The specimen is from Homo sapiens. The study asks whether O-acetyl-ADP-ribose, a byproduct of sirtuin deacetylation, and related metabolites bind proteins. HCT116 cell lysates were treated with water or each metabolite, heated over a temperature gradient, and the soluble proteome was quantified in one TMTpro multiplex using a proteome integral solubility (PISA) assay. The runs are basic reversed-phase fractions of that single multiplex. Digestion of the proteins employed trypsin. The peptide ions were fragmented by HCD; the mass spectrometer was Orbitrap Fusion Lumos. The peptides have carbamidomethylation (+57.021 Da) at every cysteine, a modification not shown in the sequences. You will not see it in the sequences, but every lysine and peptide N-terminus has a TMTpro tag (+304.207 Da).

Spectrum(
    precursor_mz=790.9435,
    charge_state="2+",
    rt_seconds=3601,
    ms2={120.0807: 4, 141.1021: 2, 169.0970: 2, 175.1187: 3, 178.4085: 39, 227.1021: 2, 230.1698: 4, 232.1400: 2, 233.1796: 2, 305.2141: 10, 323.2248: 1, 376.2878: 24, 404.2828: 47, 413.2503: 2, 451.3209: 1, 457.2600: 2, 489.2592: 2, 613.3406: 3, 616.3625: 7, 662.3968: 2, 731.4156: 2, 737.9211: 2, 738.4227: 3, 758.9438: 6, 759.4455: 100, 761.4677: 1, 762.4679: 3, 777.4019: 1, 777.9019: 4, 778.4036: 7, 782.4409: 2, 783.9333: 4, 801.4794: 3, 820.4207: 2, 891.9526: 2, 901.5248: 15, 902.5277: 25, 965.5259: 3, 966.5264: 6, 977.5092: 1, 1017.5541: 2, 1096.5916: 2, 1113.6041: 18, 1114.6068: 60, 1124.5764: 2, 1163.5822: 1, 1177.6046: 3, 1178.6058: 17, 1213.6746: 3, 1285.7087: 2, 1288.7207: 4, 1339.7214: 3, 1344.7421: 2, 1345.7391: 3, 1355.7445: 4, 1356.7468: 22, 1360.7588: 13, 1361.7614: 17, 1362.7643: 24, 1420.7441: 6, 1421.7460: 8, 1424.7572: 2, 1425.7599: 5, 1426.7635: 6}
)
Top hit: VPDGM[Oxidation]VGFIIGR (confidence 99%)
Monoisotopic mass: 1579.8717 Da
Precursor error: +0.5 ppm
Explained intensity: 26%
Backbone bonds with an ion: 6 of 11
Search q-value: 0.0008
From protein: Far upstream element-binding protein 1 (FUBP1, Q96AE4)
Residues: 107-118
Protein's organism: Homo sapiens
Order not fixed by the main ion series: P2-D3, G4-M5, G7-I10
Peak identities: F immonium = 120.0807, y1 = 175.1187, y2 = 232.1400, intact tag = 305.2141, a1 = 376.2878, b1 = 404.2828, b3 = 616.3625, y6 = 662.3968, parent-CH4SO++ = 758.9438, y7 = 761.4677, b5 = 820.4207, y9-CH4SO = 901.5248, y9 = 965.5259, y11-CH4SO = 1113.6041, y11 = 1177.6046